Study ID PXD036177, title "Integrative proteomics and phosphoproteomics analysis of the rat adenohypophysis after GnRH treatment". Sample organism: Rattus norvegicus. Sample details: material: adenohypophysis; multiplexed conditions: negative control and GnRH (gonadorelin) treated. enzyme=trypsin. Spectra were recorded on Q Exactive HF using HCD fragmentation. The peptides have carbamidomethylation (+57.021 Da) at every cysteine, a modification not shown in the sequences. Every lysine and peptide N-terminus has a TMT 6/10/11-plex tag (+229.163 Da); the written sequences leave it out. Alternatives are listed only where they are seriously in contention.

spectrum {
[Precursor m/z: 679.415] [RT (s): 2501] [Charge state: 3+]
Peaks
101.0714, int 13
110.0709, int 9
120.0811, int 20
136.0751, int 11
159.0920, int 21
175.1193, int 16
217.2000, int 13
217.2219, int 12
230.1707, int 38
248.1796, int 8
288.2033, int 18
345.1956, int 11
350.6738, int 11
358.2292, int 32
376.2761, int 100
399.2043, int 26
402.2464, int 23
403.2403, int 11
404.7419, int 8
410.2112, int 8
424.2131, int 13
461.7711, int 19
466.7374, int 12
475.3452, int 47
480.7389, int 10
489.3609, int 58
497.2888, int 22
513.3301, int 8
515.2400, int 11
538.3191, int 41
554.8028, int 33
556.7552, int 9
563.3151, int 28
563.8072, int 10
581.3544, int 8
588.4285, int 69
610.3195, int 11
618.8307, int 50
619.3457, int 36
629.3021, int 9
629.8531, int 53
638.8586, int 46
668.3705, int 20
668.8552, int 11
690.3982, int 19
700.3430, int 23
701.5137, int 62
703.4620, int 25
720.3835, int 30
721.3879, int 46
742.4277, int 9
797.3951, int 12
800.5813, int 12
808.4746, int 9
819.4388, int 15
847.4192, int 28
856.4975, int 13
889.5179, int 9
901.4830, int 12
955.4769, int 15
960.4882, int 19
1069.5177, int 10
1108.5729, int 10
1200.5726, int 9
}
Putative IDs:
1. LHTVQNADQVLVLK (prob. 0.99)
PTMs: only the fixed ones
Formula: C86[13C]8H160N22[15N]2O25
Monoisotopic mass: 2035.2196 Da
Matched intensity: 38%
Bonds covered: 10 of 13
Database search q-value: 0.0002
Stretches of unproven order: L1-T3, V4-Q5
Interpreted peaks:
376.2761  y_1
588.4285  y_3
701.5137  y_4
489.3609  y_2
618.8307  b_9 2+
230.1707  tag ion
554.8028  b_8 2+
497.2888  b_7 2+
668.3705  b_10 2+
461.7711  b_6 2+
101.0714  imm. Q
800.5813  y_5
610.3195  b_9-NH3 2+
110.0709  imm. H
513.3301  y_7-H2O 2+
404.7419  b_5 2+
581.3544  b_3